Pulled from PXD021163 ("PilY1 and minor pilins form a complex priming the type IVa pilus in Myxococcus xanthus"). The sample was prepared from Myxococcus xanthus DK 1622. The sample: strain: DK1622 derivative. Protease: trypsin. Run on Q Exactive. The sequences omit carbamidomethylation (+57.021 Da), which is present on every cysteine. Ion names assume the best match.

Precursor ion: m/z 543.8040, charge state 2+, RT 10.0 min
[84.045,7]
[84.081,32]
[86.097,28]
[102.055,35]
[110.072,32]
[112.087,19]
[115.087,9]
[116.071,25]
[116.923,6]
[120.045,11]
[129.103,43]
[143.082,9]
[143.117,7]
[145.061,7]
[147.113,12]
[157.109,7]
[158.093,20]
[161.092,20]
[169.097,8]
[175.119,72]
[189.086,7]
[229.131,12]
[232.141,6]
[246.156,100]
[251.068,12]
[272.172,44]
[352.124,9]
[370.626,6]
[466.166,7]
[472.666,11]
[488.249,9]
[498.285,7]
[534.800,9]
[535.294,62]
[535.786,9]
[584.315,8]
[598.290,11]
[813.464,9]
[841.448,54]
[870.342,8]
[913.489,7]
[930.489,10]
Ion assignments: 175.119 -> y1, 246.156 -> y2, 930.489 -> y9, 498.285 -> b5, 841.448 -> b8, 157.109 -> y1-H2O, 158.093 -> y1-NH3, 229.131 -> y2-NH3, 913.489 -> y9-NH3, 534.800 -> prec-H2O^2, 535.294 -> prec-NH3^2, 115.087 -> internal AA-CO, 143.082 -> internal AA, 84.045 -> E-H2O immonium, 86.097 -> L/I immonium, 102.055 -> E immonium, 112.087 -> R-NH3 immonium
Assignment: RAQAALTEAR
Probability correct: 90%
Other possibilities: nothing close
Theoretical neutral mass: 1085.5942 Da
Error: -0.7 ppm
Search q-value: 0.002
Neutral mass: 1085.593 Da